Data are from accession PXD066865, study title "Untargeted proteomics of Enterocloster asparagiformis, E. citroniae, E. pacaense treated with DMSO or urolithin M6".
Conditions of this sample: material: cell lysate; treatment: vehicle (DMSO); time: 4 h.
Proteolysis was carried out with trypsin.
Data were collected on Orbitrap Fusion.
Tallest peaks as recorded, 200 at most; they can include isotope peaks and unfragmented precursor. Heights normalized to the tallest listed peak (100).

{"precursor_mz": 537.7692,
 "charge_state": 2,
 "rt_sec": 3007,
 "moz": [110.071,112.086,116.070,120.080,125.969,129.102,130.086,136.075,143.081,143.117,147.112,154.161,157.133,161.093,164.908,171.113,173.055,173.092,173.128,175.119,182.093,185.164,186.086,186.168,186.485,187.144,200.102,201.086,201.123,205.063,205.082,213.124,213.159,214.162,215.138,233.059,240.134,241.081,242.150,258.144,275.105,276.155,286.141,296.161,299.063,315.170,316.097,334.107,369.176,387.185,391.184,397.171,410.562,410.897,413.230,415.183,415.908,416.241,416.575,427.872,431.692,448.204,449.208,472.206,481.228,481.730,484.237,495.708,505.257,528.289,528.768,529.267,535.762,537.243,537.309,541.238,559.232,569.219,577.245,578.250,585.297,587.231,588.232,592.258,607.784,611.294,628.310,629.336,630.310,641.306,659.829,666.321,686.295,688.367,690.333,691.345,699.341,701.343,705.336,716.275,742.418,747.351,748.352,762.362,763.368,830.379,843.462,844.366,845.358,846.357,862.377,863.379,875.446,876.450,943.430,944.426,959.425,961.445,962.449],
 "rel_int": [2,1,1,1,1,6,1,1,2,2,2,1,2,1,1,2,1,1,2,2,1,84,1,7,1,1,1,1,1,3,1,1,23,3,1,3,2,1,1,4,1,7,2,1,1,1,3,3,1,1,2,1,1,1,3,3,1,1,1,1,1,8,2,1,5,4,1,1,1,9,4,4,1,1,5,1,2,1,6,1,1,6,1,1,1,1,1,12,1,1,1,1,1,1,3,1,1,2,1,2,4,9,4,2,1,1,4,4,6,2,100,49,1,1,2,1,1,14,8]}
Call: IVDGLEGDEK
Reliability: 99%
Not ruled out: -
Chemical formula: C45H75N11O19 | Mass error: -0.2 ppm | Intensity explained: 75% | Cleavages seen: 9 of 9 | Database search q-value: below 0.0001 | From protein: Chaperonin GroEL (groL, A0A3E2VRF1) | Organism: Enterocloster citroniae | Stretches of unproven order: none
Ion assignments: 147.11 -> y1, 276.16 -> y2, 391.18 -> y3, 448.20 -> y4, 577.25 -> y5, 690.33 -> y6, 747.35 -> y7, 862.38 -> y8, 431.69 -> y8++, 961.45 -> y9, 481.23 -> y9++, 213.16 -> b2, 129.10 -> y1-H2O, 130.09 -> y1-NH3, 258.14 -> y2-H2O, 559.23 -> y5-H2O, 844.37 -> y8-H2O, 845.36 -> y8-NH3, 943.43 -> y9-H2O, 185.16 -> a2, 528.77 -> precursor-H2O++, 143.12 -> internal-GL-CO, 171.11 -> internal-GL, 173.06 -> internal-DG, 286.14 -> internal-DGL, 415.18 -> internal-DGLE, 186.17 -> a2 13C, 214.16 -> b2 13C, 449.21 -> y4 13C, 481.73 -> y9++ 13C, 529.27 -> precursor-H2O++ 13C, 578.25 -> y5 13C, 748.35 -> y7 13C, 846.36 -> y8-NH3 13C, 863.38 -> y8 13C, 944.43 -> y9-H2O 13C, 962.45 -> y9 13C